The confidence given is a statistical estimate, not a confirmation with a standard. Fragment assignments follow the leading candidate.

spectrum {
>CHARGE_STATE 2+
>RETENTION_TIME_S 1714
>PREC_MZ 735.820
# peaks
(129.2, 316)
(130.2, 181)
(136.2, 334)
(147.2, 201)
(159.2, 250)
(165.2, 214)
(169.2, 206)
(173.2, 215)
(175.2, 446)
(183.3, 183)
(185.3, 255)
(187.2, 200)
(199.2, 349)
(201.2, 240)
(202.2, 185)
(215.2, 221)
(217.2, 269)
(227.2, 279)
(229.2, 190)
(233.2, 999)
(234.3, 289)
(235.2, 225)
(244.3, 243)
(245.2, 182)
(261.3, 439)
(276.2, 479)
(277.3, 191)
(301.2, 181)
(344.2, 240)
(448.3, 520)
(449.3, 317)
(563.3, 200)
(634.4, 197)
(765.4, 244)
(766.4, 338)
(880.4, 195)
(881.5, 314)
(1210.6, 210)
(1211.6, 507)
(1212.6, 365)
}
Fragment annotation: 175.2 -> y1 +R, 448.3 -> y3 +SW, 563.3 -> y4 +D, 634.4 -> y5 +A, 765.4 -> y6 +M, 880.4 -> y7 +D, 1210.6 -> y10 +SNE, 261.3 -> b2 +IF, 344.2 -> y2-NH3, 233.2 -> a2, 159.2 -> immonium W
Best match: IFSNEDMADSWR
Certainty: very strong, 99%
Mods: none | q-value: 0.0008 | Source protein: Importin-5 (LOC724927, A0A7M7L2L1) | Observed mass: 1469.625 Da

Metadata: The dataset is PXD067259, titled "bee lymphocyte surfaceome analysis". organism=Apis mellifera. Sample conditions: material: hemocytes; extract: cell-surface tryptic shaving peptides. For digestion, trypsin was used. These are HCD spectra acquired on Orbitrap Exploris 240. MS2 resolution: low (0.5 m/z tolerance).